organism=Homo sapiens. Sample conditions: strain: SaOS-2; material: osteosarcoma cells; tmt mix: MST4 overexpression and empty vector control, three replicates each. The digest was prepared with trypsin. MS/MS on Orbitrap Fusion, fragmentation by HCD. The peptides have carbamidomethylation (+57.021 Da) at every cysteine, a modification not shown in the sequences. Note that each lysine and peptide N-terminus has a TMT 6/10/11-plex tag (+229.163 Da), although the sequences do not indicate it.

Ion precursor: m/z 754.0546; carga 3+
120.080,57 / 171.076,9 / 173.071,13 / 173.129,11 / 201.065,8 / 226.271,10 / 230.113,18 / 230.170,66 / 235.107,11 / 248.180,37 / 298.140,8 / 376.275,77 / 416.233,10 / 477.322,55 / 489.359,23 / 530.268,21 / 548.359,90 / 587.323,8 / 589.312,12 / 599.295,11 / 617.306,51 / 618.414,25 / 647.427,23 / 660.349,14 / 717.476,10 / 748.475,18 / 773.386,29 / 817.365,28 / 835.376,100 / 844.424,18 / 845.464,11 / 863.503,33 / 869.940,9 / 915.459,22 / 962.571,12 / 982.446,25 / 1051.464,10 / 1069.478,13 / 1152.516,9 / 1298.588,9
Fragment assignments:
y1 +K: 376.28
y2 +T: 477.32
y3 +A: 548.36
y4 +V: 647.43
y5 +T: 748.48
y6 +D: 863.50
y7 +V: 962.57
b2 +GE: 416.23
b4 +NS: 617.31
b5 +W[Dioxidation]: 835.38
b6 +F: 982.45
b7 +S: 1069.48
b9 +TQ: 1298.59
b4-H2O: 599.30
b5-H2O: 817.37
b7-H2O: 1051.46
b8-H2O: 1152.52
a4: 589.31
int. TQ: 230.11
int. FS: 235.11
immonium F: 120.08
tag ion: 230.17
Possible peptides: {"GENSW[Dioxidation]FSTQVDTVATK": 0.90}
Modified residues: dioxidation on W5
Protein's organism: Homo sapiens
Precursor neutral mass: 2259.142 Da